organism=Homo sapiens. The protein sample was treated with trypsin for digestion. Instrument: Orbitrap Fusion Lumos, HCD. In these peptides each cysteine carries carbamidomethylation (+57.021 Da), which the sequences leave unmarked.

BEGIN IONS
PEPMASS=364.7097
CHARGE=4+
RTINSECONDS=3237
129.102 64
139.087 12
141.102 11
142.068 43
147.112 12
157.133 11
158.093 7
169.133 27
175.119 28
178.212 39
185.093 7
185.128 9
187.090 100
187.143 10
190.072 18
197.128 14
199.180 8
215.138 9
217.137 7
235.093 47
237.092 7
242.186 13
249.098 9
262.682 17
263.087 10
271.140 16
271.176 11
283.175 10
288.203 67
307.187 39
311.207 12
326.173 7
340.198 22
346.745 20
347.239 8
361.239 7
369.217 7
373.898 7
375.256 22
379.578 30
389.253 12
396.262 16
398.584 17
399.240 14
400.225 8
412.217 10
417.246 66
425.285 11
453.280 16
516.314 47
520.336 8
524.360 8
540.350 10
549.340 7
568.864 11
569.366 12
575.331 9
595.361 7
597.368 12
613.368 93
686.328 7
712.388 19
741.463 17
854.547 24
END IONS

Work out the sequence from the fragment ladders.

A neutral mass of 1454.810 Da follows from the precursor at m/z 364.7097 with charge 4+.

y series read C-terminus first; origin at water plus a proton (19.018):
y1 175.119: +156.101 = R
y2 288.203: +113.084 = L/I
y3 417.246: +129.043 = E
y4 516.314: +99.068 = V
y5 613.368: +97.054 = P
y6 741.463: +128.095 = K
y7 854.547: +113.084 = L/I
Subtract the last y ion from the whole peptide (MH+): 601.27 = a gap (residues unknown)

What the steps support is <601.27>LKPVELR; they leave the rest open. L stands for leucine or isoleucine, which have the same mass.

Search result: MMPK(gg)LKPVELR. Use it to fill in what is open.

MMPK(gg) weighs 601.272, for the gap of 601.27.
Peptide mass: 1454.810 Da (calculated).

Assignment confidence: 0.95
Interpreted peaks: 158.093 is y1-NH3, 169.133 is int PV-CO, 175.119 is y1, 197.128 is int PV, 235.093 is a2, 242.186 is int LK, 263.087 is b2, 271.176 is y2-NH3, 288.203 is y2, 307.187 is y5 2+, 326.173 is int PVE, 340.198 is int PK(gg), 398.584 is y9 3+, 399.240 is y3-H2O, 417.246 is y3, 453.280 is int PK(gg)L, 516.314 is y4, 595.361 is y5-H2O, 597.368 is y9 2+, 613.368 is y5, 741.463 is y6, 854.547 is y7